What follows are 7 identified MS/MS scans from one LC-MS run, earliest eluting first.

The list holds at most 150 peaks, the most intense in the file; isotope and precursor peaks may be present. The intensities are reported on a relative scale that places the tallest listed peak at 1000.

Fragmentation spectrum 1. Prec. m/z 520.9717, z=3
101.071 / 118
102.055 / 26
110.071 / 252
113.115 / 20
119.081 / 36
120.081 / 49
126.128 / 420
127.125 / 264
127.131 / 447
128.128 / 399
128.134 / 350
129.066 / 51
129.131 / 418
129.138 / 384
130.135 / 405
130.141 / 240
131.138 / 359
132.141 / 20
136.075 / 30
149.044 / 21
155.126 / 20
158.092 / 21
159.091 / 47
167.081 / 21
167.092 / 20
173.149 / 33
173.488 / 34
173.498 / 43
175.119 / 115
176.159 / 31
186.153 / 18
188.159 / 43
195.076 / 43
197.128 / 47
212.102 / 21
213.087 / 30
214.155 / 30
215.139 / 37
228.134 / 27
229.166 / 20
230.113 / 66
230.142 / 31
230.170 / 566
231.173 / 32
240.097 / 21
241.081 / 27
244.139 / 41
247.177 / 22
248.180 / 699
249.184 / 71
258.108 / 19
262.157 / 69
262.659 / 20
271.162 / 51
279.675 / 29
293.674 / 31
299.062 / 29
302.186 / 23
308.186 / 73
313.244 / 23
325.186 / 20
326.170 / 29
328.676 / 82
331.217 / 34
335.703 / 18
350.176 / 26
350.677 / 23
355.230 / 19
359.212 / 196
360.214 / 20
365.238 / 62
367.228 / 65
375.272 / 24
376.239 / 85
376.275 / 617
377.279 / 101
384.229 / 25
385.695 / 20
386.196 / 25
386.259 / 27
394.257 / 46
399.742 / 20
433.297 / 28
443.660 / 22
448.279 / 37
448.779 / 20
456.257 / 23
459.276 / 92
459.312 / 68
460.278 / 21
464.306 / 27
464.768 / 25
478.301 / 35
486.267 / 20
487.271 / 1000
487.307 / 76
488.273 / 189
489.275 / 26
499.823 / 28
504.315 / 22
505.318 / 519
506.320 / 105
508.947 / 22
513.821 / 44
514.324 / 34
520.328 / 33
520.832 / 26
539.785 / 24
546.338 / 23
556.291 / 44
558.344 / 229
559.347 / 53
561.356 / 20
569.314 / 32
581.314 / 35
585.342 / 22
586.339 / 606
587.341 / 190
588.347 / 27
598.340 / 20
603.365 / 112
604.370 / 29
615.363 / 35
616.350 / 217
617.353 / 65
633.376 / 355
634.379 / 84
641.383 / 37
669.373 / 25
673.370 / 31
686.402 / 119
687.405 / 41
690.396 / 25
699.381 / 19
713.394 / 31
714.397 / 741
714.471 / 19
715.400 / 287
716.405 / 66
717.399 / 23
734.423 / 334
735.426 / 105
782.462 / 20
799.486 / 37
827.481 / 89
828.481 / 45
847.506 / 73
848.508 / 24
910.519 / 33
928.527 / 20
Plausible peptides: {"(+229.16)-EQVQITQEK(+229.16)": "almost certain"}
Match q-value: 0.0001
Identified fragments:
imm(Q): 101.071
imm(E): 102.055
reporter: 126.128
reporter: 127.125
reporter: 127.131
reporter: 128.128
reporter: 128.134
reporter: 129.131
reporter: 129.138
reporter: 130.135
reporter: 130.141
reporter: 131.138
reporter isotope: 132.141
internal-IT-H2O: 197.128
internal-TQ-H2O: 212.102
internal-IT: 215.139
internal-QV: 228.134
internal-TQ: 230.113
whole tag: 230.170
whole tag isotope: 231.173
internal-QE-H2O: 240.097
internal-QE: 258.108
y3-H2O 2+: 308.186
a1: 331.217
b1: 359.212
b1 isotope: 360.214
y1: 376.275
y1 isotope: 377.279
a2: 459.276
a2 isotope: 460.278
b2: 487.271
y2-H2O: 487.307
b2 isotope: 488.273
b2 2nd isotope: 489.275
y2: 505.318
y2 isotope: 506.320
a3: 558.344
a3 isotope: 559.347
b3-NH3: 569.314
b3: 586.339
b3 isotope: 587.341
b3 2nd isotope: 588.347
y3-H2O: 615.363
y3-NH3: 616.350
y3-NH3 isotope: 617.353
y3: 633.376
y3 isotope: 634.379
a4: 686.402
a4 isotope: 687.405
b4: 714.397
b4 isotope: 715.400
b4 2nd isotope: 716.405
y4-NH3: 717.399
y4: 734.423
y4 isotope: 735.426
a5: 799.486
b5: 827.481
b5 isotope: 828.481
y5: 847.506
y5 isotope: 848.508
b6-H2O: 910.519
b6: 928.527

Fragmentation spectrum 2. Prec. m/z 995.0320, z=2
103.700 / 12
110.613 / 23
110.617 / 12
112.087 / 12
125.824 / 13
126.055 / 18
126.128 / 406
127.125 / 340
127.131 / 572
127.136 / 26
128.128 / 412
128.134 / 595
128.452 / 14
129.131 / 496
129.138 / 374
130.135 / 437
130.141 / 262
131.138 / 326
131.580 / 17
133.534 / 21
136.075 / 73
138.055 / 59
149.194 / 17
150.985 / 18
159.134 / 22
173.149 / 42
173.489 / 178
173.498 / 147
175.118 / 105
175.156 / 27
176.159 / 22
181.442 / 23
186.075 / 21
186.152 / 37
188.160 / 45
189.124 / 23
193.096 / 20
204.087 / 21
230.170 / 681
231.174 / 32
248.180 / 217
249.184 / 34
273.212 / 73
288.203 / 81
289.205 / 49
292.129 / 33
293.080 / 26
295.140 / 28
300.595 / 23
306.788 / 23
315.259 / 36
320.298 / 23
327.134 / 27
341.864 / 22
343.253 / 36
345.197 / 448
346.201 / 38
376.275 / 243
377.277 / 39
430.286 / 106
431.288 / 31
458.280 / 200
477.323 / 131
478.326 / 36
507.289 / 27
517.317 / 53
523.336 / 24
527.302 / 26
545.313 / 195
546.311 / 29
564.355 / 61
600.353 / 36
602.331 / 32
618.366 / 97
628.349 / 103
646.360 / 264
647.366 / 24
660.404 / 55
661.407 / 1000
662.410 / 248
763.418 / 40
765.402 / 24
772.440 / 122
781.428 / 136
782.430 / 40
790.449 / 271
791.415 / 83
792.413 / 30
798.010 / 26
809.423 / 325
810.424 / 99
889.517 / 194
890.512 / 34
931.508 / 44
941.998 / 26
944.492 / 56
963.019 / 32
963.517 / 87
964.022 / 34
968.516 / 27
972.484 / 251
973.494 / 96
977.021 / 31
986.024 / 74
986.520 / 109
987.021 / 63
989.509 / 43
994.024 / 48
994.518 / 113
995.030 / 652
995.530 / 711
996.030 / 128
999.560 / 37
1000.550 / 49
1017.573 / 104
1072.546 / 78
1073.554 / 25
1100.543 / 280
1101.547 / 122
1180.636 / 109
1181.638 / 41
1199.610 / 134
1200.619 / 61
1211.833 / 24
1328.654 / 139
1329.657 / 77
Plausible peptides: {"(+229.16)-DLSTYYQVEPSTK(+229.16)": "almost certain"}
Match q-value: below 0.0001
Identified fragments:
reporter: 126.128
reporter: 127.125
reporter: 127.131
reporter: 127.136
reporter: 128.128
reporter: 128.134
reporter: 129.131
reporter: 129.138
reporter: 130.135
reporter: 130.141
reporter: 131.138
imm(Y): 136.075
whole tag: 230.170
whole tag isotope: 231.174
internal-YQ: 292.129
internal-YY: 327.134
b1: 345.197
b1 isotope: 346.201
y1: 376.275
y1 isotope: 377.277
a2: 430.286
a2 isotope: 431.288
b2: 458.280
y2: 477.323
y2 isotope: 478.326
a3: 517.317
b3-H2O: 527.302
b3: 545.313
b3 isotope: 546.311
y3: 564.355
a4: 618.366
b4-H2O: 628.349
b4: 646.360
b4 isotope: 647.366
y4: 661.407
y4 isotope: 662.410
y5-H2O: 772.440
a5: 781.428
a5 isotope: 782.430
y5: 790.449
b5-H2O: 791.415
b5-H2O isotope: 792.413
b5: 809.423
b5 isotope: 810.424
y6: 889.517
y6 isotope: 890.512
a6: 944.492
b6: 972.484
b6 isotope: 973.494
p-H2O 2+: 986.024
p-NH3 2+: 986.520
p-NH3 2+ isotope: 987.021
p 2+: 995.030
p 2+ isotope: 995.530
p 2+ 2nd isotope: 996.030
y7-H2O: 999.560
y7-NH3: 1000.550
y7: 1017.573
a7: 1072.546
a7 isotope: 1073.554
b7: 1100.543
b7 isotope: 1101.547
y8: 1180.636
y8 isotope: 1181.638
b8: 1199.610
b8 isotope: 1200.619
b9: 1328.654
b9 isotope: 1329.657

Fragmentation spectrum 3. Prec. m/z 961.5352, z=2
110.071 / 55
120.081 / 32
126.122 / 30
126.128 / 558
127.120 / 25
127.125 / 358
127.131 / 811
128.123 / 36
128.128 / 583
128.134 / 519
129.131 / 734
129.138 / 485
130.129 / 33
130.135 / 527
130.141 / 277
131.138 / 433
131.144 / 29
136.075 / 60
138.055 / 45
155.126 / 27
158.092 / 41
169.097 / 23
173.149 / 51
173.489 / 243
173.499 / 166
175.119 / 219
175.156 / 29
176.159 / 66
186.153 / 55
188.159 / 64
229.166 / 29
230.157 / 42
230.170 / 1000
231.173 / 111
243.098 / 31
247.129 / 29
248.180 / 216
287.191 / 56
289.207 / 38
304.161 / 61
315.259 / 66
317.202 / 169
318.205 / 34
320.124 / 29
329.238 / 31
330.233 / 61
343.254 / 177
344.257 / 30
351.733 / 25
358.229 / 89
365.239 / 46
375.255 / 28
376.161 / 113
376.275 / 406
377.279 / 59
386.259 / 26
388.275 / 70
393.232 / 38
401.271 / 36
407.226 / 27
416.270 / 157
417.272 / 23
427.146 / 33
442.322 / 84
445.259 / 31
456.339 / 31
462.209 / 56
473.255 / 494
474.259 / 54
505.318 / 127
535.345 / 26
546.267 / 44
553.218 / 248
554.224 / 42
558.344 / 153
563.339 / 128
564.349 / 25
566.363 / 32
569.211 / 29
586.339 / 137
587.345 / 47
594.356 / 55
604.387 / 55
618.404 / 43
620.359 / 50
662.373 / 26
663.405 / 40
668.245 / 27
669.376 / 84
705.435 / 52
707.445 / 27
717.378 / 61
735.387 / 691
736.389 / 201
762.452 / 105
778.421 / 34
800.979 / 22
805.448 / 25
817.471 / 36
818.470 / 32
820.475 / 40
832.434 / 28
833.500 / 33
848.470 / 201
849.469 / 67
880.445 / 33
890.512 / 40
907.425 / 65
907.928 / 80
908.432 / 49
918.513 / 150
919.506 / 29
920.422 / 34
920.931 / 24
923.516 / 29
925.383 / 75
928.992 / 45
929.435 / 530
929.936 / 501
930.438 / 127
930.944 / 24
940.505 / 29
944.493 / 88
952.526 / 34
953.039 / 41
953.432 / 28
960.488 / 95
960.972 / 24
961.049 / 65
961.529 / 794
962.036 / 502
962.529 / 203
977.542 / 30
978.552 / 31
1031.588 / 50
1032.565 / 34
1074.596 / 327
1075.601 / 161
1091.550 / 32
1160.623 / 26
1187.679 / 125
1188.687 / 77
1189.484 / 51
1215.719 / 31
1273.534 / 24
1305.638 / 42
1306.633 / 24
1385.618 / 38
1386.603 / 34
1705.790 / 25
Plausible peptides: {"(+229.16)-SVFGDLPSGAGTVEK(+229.16)": "almost certain"}
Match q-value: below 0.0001
Identified fragments:
imm(F): 120.081
reporter: 126.122
reporter: 126.128
reporter: 127.120
reporter: 127.125
reporter: 127.131
reporter: 128.123
reporter: 128.128
reporter: 128.134
reporter: 129.131
reporter: 129.138
reporter: 130.129
reporter: 130.135
reporter: 130.141
reporter: 131.138
reporter: 131.144
whole tag: 230.170
whole tag isotope: 231.173
a1: 289.207
b1: 317.202
b1 isotope: 318.205
internal-FGD: 320.124
y1: 376.275
y1 isotope: 377.279
a2: 388.275
b2: 416.270
b2 isotope: 417.272
y2: 505.318
a3: 535.345
b3: 563.339
y3: 604.387
b4: 620.359
y4: 705.435
b5-H2O: 717.378
b5: 735.387
b5 isotope: 736.389
y5: 762.452
a6: 820.475
y6: 833.500
b6: 848.470
b6 isotope: 849.469
y7: 890.512
p-H2O 2+: 952.526
p 2+: 961.529
p 2+ isotope: 962.036
y8: 977.542
y8 isotope: 978.552
b8: 1032.565
y9: 1074.596
y9 isotope: 1075.601
b10: 1160.623
y10: 1187.679
y10 isotope: 1188.687
Likely also present: (+229.16)-LNHIAIAVQDLEK(+229.16) [z=2] - b3 594.356, y3 618.404, y7 1031.588, y9 1215.719

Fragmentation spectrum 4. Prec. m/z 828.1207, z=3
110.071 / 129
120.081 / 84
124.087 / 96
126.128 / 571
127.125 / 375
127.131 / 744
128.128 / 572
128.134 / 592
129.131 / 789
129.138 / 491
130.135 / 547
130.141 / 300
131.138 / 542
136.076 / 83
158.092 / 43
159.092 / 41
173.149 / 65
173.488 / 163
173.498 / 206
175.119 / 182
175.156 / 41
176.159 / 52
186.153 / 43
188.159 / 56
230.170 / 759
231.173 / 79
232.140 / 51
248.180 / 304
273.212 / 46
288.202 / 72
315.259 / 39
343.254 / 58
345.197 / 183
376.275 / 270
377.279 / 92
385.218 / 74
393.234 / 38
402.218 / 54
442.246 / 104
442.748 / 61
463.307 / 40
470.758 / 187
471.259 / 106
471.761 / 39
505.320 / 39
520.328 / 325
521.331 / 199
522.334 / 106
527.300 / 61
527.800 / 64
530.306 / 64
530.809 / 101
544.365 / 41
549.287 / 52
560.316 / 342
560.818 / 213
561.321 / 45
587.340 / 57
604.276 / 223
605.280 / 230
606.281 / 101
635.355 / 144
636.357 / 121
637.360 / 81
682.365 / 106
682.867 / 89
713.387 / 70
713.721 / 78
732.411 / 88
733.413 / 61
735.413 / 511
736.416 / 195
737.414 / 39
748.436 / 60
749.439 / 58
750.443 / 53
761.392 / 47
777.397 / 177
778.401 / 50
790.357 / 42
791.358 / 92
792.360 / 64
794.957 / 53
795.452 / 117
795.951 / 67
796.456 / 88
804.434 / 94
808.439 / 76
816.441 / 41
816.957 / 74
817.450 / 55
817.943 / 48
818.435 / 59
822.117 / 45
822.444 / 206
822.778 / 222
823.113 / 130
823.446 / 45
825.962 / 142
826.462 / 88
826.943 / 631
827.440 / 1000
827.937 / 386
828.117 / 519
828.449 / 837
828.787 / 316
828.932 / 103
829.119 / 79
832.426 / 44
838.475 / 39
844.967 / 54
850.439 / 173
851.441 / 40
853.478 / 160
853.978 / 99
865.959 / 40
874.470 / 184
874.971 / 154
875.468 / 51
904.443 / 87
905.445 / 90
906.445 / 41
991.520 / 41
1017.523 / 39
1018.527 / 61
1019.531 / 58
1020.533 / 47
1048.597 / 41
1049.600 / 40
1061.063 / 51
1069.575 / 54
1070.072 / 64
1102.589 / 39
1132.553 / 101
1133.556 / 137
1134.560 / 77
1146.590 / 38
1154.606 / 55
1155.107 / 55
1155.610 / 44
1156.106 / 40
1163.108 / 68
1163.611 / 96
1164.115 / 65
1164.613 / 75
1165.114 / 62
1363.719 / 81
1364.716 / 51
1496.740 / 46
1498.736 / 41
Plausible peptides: {"(+229.16)-DGFIDK(+229.16)NDLRDTFAALGR": "almost certain"}
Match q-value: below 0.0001
Identified fragments:
imm(F): 120.081
reporter: 126.128
reporter: 127.125
reporter: 127.131
reporter: 128.128
reporter: 128.134
reporter: 129.131
reporter: 129.138
reporter: 130.135
reporter: 130.141
reporter: 131.138
y1-NH3: 158.092
y1: 175.119
whole tag: 230.170
whole tag isotope: 231.173
y2: 232.140
b1: 345.197
internal-DLR: 385.218
b2: 402.218
b3: 549.287
y10 2+: 560.316
y10 2+ isotope: 560.818
y10 2+ 2nd isotope: 561.321
b8 2+: 682.365
b8 2+ isotope: 682.867
y17 3+: 713.387
y17 3+ isotope: 713.721
y7: 735.413
y7 isotope: 736.416
y7 2nd isotope: 737.414
b5: 777.397
b5 isotope: 778.401
b10-NH3 2+: 808.439
b10 2+: 816.957
p-H2O 3+: 822.117
p-NH3 3+: 822.444
p-NH3 3+ isotope: 822.778
p-NH3 3+ 2nd isotope: 823.113
p-NH3 3+ 3rd isotope: 823.446
p 3+: 828.117
p 3+ isotope: 828.449
p 3+ 2nd isotope: 828.787
p 3+ 3rd isotope: 829.119
y8-H2O: 832.426
y13-NH3 2+: 844.967
y8: 850.439
y8 isotope: 851.441
y13 2+: 853.478
y13 2+ isotope: 853.978
b11-NH3 2+: 865.959
b11 2+: 874.470
b11 2+ isotope: 874.971
b11 2+ 2nd isotope: 875.468
b15 2+: 1069.575
b15 2+ isotope: 1070.072
y10-NH3: 1102.589
b8: 1363.719
b8 isotope: 1364.716

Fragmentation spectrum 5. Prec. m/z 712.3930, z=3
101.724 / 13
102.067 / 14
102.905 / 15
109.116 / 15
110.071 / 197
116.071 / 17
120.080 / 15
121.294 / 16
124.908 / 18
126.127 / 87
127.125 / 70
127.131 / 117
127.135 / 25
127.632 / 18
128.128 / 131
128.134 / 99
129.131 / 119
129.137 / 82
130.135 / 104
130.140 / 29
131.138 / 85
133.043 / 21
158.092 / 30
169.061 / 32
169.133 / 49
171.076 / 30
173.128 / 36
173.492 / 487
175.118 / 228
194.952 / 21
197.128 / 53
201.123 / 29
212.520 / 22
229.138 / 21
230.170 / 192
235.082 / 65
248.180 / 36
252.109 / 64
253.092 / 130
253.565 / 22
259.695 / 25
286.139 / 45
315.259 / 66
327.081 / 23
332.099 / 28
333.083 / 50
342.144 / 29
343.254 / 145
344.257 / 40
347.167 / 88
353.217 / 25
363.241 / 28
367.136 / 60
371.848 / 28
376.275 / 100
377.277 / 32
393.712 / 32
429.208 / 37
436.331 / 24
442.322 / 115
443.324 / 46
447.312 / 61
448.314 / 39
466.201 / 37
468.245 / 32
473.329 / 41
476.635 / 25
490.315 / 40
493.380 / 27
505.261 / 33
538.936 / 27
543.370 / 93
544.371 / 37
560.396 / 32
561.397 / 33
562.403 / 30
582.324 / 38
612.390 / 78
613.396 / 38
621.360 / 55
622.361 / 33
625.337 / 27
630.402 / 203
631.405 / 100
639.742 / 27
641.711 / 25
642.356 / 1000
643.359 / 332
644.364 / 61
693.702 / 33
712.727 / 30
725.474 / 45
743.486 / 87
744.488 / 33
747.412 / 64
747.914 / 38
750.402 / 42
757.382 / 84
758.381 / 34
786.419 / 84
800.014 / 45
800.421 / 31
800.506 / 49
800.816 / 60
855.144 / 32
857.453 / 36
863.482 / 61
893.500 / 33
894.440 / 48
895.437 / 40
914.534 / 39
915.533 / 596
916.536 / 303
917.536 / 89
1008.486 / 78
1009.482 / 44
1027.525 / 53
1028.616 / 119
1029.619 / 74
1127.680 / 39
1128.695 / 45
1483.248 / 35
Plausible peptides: {"(+229.16)-LVTSIGDIVNHDPVVGDR": "almost certain"}
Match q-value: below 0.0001
Identified fragments:
imm(H): 110.071
reporter: 126.127
reporter: 127.125
reporter: 127.131
reporter: 127.135
reporter: 128.128
reporter: 128.134
reporter: 129.131
reporter: 129.137
reporter: 130.135
reporter: 130.140
reporter: 131.138
y1-NH3: 158.092
internal-PV-CO: 169.133
internal-VT-CO: 173.128
y1: 175.118
internal-PV: 197.128
internal-VT: 201.123
whole tag: 230.170
internal-NH: 252.109
internal-HD: 253.092
internal-IGD: 286.139
a1: 315.259
b1: 343.254
b1 isotope: 344.257
y3: 347.167
internal-PVVG: 353.217
internal-NHD: 367.136
y4-NH3: 429.208
b2: 442.322
b2 isotope: 443.324
internal-VNHD: 466.201
internal-PVVGD: 468.245
b3: 543.370
b3 isotope: 544.371
b4-H2O: 612.390
b4-H2O isotope: 613.396
b4: 630.402
b4 isotope: 631.405
y6: 642.356
y6 isotope: 643.359
y6 2nd isotope: 644.364
b5-H2O: 725.474
b5: 743.486
b5 isotope: 744.488
b12 2+: 747.412
b12 2+ isotope: 747.914
y7: 757.382
y7 isotope: 758.381
b6: 800.506
y8: 894.440
y8 isotope: 895.437
b7: 915.533
b7 isotope: 916.536
b7 2nd isotope: 917.536
y9: 1008.486
y9 isotope: 1009.482
b8: 1028.616
b8 isotope: 1029.619
b9: 1127.680

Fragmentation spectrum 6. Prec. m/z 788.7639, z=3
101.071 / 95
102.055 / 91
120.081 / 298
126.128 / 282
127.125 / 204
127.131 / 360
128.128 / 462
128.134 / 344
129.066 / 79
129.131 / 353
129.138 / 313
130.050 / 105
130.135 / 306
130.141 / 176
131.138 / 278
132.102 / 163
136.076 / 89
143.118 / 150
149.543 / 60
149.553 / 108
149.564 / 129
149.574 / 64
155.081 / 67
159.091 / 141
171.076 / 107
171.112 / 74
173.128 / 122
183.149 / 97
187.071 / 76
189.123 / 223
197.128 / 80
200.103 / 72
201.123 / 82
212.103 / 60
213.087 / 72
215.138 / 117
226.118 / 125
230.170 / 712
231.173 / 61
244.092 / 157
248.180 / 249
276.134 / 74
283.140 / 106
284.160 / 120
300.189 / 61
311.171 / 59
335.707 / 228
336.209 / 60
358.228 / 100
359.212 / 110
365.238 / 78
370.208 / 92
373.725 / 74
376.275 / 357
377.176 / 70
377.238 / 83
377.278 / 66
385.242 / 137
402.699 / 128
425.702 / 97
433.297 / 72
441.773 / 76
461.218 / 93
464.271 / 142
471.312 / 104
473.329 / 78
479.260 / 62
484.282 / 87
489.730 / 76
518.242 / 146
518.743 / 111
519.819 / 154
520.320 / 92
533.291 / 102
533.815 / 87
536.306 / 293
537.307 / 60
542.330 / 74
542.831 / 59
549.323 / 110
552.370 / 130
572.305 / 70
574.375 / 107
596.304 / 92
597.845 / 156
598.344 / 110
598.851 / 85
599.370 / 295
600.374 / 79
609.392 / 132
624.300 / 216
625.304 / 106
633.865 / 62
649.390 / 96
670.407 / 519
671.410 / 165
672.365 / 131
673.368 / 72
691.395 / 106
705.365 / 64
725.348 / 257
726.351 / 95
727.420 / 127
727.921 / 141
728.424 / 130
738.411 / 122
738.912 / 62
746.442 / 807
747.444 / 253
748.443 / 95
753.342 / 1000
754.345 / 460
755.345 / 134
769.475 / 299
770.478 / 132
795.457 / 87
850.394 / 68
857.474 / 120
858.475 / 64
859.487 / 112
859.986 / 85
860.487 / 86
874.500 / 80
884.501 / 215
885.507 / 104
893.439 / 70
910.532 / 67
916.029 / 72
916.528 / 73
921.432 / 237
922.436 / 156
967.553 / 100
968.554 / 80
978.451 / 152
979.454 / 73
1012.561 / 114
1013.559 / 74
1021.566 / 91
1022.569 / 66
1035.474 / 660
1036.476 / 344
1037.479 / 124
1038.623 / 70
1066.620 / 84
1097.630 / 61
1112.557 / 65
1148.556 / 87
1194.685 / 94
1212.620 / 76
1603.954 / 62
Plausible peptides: {"(+229.16)-GALQAVDQMSLFQPLC(+57.02)K(+229.16)": "almost certain"}
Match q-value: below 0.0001
Identified fragments:
imm(Q): 101.071
imm(F): 120.081
reporter: 126.128
reporter: 127.125
reporter: 127.131
reporter: 128.128
reporter: 128.134
reporter: 129.131
reporter: 129.138
reporter: 130.135
reporter: 130.141
reporter: 131.138
whole tag: 230.170
whole tag isotope: 231.173
b2: 358.228
y4 2+: 373.725
y1: 376.275
y1 isotope: 377.278
b3: 471.312
y2: 536.306
y2 isotope: 537.307
b4: 599.370
b4 isotope: 600.374
y3: 649.390
b5: 670.407
b5 isotope: 671.410
y4: 746.442
y4 isotope: 747.444
y4 2nd isotope: 748.443
b6: 769.475
b6 isotope: 770.478
y5-NH3: 857.474
y5-NH3 isotope: 858.475
y5: 874.500
b7: 884.501
b7 isotope: 885.507
b8: 1012.561
b8 isotope: 1013.559
y6: 1021.566
y6 isotope: 1022.569
b10-H2O: 1212.620

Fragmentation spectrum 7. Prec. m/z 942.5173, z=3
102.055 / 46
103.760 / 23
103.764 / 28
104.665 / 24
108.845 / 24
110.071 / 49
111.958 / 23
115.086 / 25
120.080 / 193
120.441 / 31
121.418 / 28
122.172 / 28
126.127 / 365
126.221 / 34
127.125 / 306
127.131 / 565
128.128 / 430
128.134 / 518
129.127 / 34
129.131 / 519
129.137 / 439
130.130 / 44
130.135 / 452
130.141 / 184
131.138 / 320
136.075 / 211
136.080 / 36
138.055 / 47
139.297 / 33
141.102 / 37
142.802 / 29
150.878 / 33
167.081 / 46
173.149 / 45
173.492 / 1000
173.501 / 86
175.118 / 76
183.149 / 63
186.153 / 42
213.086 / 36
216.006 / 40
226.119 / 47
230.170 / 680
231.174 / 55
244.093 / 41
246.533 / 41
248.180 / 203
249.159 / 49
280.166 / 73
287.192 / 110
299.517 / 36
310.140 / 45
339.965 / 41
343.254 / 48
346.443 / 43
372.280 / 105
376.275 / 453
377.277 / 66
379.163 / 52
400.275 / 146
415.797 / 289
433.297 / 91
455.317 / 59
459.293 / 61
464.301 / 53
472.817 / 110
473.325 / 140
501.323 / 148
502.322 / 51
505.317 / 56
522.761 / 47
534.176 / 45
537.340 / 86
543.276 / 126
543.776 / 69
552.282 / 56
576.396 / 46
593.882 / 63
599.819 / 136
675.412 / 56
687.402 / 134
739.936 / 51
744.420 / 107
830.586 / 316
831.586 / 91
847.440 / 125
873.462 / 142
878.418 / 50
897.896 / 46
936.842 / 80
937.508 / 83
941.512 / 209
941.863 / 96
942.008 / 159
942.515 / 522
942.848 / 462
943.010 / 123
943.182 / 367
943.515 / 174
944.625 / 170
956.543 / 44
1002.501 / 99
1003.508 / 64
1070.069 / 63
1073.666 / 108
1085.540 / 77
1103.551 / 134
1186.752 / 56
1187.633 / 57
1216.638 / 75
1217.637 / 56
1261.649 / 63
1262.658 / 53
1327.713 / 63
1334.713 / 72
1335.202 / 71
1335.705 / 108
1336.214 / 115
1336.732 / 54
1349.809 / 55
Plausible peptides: {"(+229.16)-GITWGEETLMEYLENPK(+229.16)K(+229.16)": "almost certain"}
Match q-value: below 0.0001
Identified fragments:
imm(E): 102.055
reporter: 126.127
reporter: 127.125
reporter: 127.131
reporter: 128.128
reporter: 128.134
reporter: 129.127
reporter: 129.131
reporter: 129.137
reporter: 130.130
reporter: 130.135
reporter: 130.141
reporter: 131.138
imm(Y): 136.075
whole tag: 230.170
whole tag isotope: 231.174
internal-EN: 244.093
b1: 287.192
a2: 372.280
y1: 376.275
y1 isotope: 377.277
b2: 400.275
y3 2+: 415.797
internal-PK(+229.16): 455.317
y4-NH3 2+: 464.301
y4 2+: 472.817
a3: 473.325
b3: 501.323
y5 2+: 537.340
y6 2+: 593.882
y7 2+: 675.412
b4: 687.402
y8 2+: 739.936
b5: 744.420
y3: 830.586
y3 isotope: 831.586
b6: 873.462
p-NH3 3+: 936.842
p 3+: 942.515
p 3+ isotope: 942.848
p 3+ 2nd isotope: 943.182
p 3+ 3rd isotope: 943.515
y4: 944.625
b7: 1002.501
b7 isotope: 1003.508
y14 2+: 1070.069
y5: 1073.666
b8-H2O: 1085.540
b8: 1103.551
y6: 1186.752
b9: 1216.638
b9 isotope: 1217.637
y17-NH3 2+: 1261.649
y7: 1349.809

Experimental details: Taxon: Sus scrofa domesticus. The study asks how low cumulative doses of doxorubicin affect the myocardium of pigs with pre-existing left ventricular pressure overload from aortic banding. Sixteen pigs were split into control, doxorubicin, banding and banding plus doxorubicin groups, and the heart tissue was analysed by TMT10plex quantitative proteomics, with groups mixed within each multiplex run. Recorded for this sample: strain: Large White; material: myocardial tissue. For digestion, trypsin was used. Spectra from Orbitrap Fusion, fragmentation method HCD.